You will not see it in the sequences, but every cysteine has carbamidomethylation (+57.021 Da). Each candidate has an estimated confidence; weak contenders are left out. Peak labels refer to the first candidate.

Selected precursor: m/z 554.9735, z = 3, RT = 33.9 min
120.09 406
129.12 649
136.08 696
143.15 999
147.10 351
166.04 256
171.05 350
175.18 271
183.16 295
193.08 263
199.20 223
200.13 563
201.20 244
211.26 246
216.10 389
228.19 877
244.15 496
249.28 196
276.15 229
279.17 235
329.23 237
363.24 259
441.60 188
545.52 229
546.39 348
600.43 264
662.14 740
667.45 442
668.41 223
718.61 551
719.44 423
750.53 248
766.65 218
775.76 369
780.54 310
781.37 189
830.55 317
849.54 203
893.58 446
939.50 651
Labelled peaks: Imm-F at 120.09; y1-H2O at 129.12; y1 at 147.10; a2 at 200.13; b2 at 228.19; b5++ at 279.17; y11+++ at 441.60; y11++ at 662.14; y12++ at 718.61; y6 at 750.53; y13-H2O++ at 766.65; y13++ at 775.76; y7 at 849.54
Leading candidate: INISEQEVNTIFKK
Estimated probability: 99%
Other candidates: nothing close
Modified residues: none
Elemental formula: C74H123N19O24
Calculated monoisotopic mass: 1661.8988 Da
Backbone bonds with an ion: 7 of 13
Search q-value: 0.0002
From protein: Chaperone SurA (surA, P57240)
Measured neutral mass: 1661.899 Da
Stretches of unproven order: S4-E5, Q6-E7, N9-K13

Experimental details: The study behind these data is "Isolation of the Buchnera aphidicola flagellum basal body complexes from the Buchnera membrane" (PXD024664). The biological material was derived from Buchnera aphidicola str. APS (Acyrthosiphon pisum). Sample conditions: strain: APS (symbiont of Acyrthosiphon pisum); material: Buchnera cells isolated from pea aphids; host: Acyrthosiphon pisum line LSR1, 4th instar. Proteolysis: trypsin. The data come from Orbitrap Fusion. Low-resolution MS/MS; allow 0.5 m/z on fragment masses.